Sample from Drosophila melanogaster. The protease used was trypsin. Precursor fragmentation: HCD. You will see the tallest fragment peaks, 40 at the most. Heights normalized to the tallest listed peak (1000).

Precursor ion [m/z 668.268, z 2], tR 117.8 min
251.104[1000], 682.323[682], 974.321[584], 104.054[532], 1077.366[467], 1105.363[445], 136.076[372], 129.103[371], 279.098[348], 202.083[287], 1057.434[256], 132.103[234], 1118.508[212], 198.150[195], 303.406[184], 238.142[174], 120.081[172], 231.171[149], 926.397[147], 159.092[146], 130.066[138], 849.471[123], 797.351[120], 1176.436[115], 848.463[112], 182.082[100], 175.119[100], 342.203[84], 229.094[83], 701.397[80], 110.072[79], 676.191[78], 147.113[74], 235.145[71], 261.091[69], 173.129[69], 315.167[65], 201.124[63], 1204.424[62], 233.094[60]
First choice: DYMEDPSNMVL + a sodium ion in place of a proton (+21.982 Da) (site open) (prob. 0.90)
Fragment annotation:
251.104[1000] (a2), 682.323[682] (unassigned), 974.321[584] (b8), 104.054[532] (imm. M), 1077.366[467] (a9), 1105.363[445] (b9), 136.076[372] (imm. Y), 129.103[371] (unassigned), 279.098[348] (b2), 202.083[287] (SN internal), 1057.434[256] (y9), 132.103[234] (y1), 1118.508[212] (unassigned), 198.150[195] (unassigned), 303.406[184] (unassigned), 238.142[174] (unassigned), 120.081[172] (unassigned), 231.171[149] (y2), 926.397[147] (y8), 159.092[146] (unassigned), 130.066[138] (unassigned), 849.471[123] (unassigned), 797.351[120] (y7), 1176.436[115] (a10), 848.463[112] (unassigned), 182.082[100] (unassigned), 175.119[100] (unassigned), 342.203[84] (unassigned), 229.094[83] (unassigned), 701.397[80] (unassigned), 110.072[79] (unassigned), 676.191[78] (b5), 147.113[74] (unassigned), 235.145[71] (unassigned), 261.091[69] (b2-H2O), 173.129[69] (unassigned), 315.167[65] (unassigned), 201.124[63] (unassigned), 1204.424[62] (b10), 233.094[60] (unassigned)